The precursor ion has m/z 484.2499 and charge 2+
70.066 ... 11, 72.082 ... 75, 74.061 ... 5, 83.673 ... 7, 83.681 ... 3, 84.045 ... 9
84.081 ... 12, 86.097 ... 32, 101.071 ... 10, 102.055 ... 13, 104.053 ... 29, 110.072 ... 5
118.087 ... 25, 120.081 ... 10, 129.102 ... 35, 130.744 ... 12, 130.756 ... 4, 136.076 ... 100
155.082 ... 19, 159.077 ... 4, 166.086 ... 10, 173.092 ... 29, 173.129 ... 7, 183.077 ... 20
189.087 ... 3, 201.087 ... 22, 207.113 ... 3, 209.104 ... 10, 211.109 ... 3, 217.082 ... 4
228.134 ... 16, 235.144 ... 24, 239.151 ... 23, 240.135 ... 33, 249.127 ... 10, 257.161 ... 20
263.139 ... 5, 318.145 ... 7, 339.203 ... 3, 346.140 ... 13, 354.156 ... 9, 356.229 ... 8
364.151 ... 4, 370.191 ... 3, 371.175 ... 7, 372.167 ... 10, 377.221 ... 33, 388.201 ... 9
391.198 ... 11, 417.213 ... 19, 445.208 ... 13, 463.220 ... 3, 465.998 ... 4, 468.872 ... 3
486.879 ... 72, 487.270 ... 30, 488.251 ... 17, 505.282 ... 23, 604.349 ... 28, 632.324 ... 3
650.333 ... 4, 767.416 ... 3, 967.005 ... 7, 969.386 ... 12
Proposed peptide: EAYVQKMV
Chance of being right: 99%
Modifications: none | Chemical formula: C43H70N10O13S | Share of listed intensity explained: 60% | Bond coverage: 6 of 7 | From protein: Terminal nucleotidyltransferase 5A (TENT5A, Q96IP4) | Location: 185-192 | Species: Homo sapiens
What each peak is: 136.08 -> immonium Y, 72.08 -> immonium V, 377.22 -> y3, 487.27 -> y4-H2O, 173.09 -> a2, 104.05 -> immonium M, 604.35 -> y5, 118.09 -> y1, 235.14 -> int YV-CO, 505.28 -> y4, 201.09 -> b2, 257.16 -> int QK, 183.08 -> b2-H2O, 488.25 -> y4-NH3, 228.13 -> int VQ, 346.14 -> b3-H2O, 445.21 -> b4-H2O, 102.06 -> a1, 84.08 -> immonium K-NH3, 391.20 -> int YVQ, 249.13 -> y2, 101.07 -> immonium Q, 388.20 -> int QKM, 84.05 -> immonium E-H2O, 356.23 -> int VQK, 263.14 -> int YV, 364.15 -> b3, 463.22 -> b4, 767.42 -> y6

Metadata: Species sampled: Homo sapiens. Sample conditions: material: leukemic blasts; clinical group: acute myeloid leukemia; extract: MHC class I peptides. There was no protease digestion in this experiment. Data were collected on Q Exactive HF.